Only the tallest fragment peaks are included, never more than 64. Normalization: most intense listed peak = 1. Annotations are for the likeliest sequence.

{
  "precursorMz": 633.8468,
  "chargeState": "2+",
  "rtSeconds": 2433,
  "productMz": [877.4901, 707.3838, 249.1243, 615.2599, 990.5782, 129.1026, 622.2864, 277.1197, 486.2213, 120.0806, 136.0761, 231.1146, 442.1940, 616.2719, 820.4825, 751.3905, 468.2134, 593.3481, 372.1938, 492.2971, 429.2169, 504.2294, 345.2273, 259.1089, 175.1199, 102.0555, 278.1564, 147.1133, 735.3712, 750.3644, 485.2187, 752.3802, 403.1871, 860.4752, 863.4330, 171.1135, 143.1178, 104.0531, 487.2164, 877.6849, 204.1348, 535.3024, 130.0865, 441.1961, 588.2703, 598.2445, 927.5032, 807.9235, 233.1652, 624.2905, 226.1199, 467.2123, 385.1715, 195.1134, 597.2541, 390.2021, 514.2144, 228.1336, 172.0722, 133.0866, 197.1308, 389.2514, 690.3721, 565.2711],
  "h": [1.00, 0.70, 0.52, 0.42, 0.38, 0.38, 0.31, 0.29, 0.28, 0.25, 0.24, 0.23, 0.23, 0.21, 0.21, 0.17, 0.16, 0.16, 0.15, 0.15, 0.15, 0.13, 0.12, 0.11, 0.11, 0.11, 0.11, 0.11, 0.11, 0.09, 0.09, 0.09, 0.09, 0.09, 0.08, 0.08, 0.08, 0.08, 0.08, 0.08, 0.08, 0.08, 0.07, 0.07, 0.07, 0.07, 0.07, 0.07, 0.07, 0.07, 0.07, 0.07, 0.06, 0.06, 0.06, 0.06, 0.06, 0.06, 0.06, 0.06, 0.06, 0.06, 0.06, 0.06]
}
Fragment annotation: a1 102.06 | F immonium 120.08 | int LG-CO 143.12 | int LG 171.11 | y1 175.12 | int IN 228.13 | a2 249.12 | b2-H2O 259.11 | b2 277.12 | y3 345.23 | b3-H2O 372.19 | b3 390.20 | b4-H2O 429.22 | y4 492.30 | y5 593.35 | y6-NH3 690.37 | y6 707.38 | y7 820.48 | y8-NH3 860.48 | y8 877.49 | y9 990.58
Possible sequences:
#1 EFLGINTFGIR | 99%
PTMs: none
Molecular formula: C59H91N15O16
Calculated monoisotopic mass: 1265.6768 Da
Mass error: +1.8 ppm
Explained intensity: 49%
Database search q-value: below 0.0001
Protein's organism: Cellulophaga lytica
Precursor neutral mass: 1265.679 Da
Order taken from the database: E1-F2, G9-I10

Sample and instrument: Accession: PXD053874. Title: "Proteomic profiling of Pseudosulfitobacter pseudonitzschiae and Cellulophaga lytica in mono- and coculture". Species listed for the study: Cellulophaga lytica and Pseudosulfitobacter pseudonitzschiae. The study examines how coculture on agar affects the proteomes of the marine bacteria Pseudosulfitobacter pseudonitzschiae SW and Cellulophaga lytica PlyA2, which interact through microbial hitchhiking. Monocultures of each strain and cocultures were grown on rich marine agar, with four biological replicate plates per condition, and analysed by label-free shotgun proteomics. Conditions of this sample: material: cells from agar colonies; medium: RMAR agar (1.2% agar). Digestion was done with trypsin. Peptides were fragmented with HCD and the spectra were recorded on Orbitrap Exploris 480.